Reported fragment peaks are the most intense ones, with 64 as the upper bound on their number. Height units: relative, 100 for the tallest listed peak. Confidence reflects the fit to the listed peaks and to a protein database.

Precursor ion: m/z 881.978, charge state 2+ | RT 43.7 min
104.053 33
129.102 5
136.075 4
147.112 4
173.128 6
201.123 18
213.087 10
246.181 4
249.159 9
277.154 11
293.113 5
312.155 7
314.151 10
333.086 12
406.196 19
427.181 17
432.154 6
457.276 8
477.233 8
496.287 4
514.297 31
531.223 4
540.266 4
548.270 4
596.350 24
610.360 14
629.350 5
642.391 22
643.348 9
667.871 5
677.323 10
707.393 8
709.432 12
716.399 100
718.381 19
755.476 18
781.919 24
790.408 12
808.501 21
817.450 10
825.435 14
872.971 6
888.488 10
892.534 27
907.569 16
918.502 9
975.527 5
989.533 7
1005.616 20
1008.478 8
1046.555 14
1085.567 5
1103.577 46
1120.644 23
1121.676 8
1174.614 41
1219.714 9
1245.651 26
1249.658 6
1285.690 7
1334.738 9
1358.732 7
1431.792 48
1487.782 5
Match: ISMPDVDLHLKGPNVK - 99%
Chemical formula: C78H131N21O23S
Protein match: Neuroblast differentiation-associated protein AHNAK (AHNAK, Q09666)
Residues: 818-833
Residues whose order the peaks leave open: P13-N14
Assigned peaks:
- y13^2+, 716.399
- y13, 1431.792
- imm. M, 104.053
- y5, 514.297
- y8, 892.534
- y14^2+, 781.919
- y10, 1120.644
- y6, 642.391
- y9, 1005.616
- y7, 755.476
- b2, 201.123
- internal PDVD, 427.181
- y11^2+, 610.360
- y15^2+, 825.435
- internal PDVDLH, 677.323
- b3-H2O, 314.151
- internal PD, 213.087
- y12, 1334.738
- y11, 1219.714
- b9, 1008.478
- y4, 457.276
- y13-H2O^2+, 707.393
- internal PDV, 312.155
- b11, 1249.658
- a2, 173.128
- parent-H2O^2+, 872.971
- y1-H2O, 129.102
- y12^2+, 667.871
- y1, 147.112
- y2, 246.181
- internal PDVDL, 540.266
Probably co-isolated: IYELAAGGTAVGTGLNTR [z=2] - b2 277.154, b3 406.196, y7 718.381, y8 817.450, y9 888.488, y10 989.533, b11 1046.555, b12 1103.577, y13 1174.614, y14 1245.651, y15 1358.732, y16 1487.782

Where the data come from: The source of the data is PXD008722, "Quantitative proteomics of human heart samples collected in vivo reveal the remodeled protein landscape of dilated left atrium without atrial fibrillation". The sample originates from Homo sapiens. Sample details: material: right atrium biopsy; clinical group: mitral valve regurgitation; fraction: 3. The protein sample was treated with trypsin for digestion. Setup: Q Exactive, HCD.